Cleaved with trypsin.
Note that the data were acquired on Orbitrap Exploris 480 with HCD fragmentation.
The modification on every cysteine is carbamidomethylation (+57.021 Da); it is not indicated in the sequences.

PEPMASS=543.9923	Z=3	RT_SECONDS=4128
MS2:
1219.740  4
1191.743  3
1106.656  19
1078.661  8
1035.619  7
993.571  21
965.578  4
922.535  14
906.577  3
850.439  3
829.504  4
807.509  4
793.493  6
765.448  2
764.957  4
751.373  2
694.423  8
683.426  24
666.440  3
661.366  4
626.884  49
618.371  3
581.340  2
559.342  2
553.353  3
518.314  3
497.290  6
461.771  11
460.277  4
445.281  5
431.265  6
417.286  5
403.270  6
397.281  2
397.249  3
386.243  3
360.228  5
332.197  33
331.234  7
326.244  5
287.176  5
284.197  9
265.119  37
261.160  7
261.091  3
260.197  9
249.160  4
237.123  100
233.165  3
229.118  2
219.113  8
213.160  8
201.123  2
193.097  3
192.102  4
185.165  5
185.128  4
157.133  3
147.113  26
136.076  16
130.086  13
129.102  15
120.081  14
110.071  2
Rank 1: TYIPIRDVLVEAIK (99%)
Modified residues: none
Calculated monoisotopic mass: 1628.9501 Da
Precursor error: +3.0 ppm
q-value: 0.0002
Stretches of unproven order: P4-L9
Assigned peaks: 147.11: y1; 260.20: y2; 331.23: y3; 460.28: y4; 559.34: y5; 626.88: y11²⁺; 683.43: y12²⁺; 764.96: y13²⁺; 265.12: b2; 129.10: y1-H2O; 130.09: y1-NH3; 618.37: y11-NH3²⁺; 237.12: a2; 157.13: int AI-CO; 185.13: int AI; 185.17: int VL-CO; 201.12: int VE-CO; 213.16: int VL; 229.12: int VE; 581.34: int PIRDV; 694.42: int PIRDVL; 136.08: Y immonium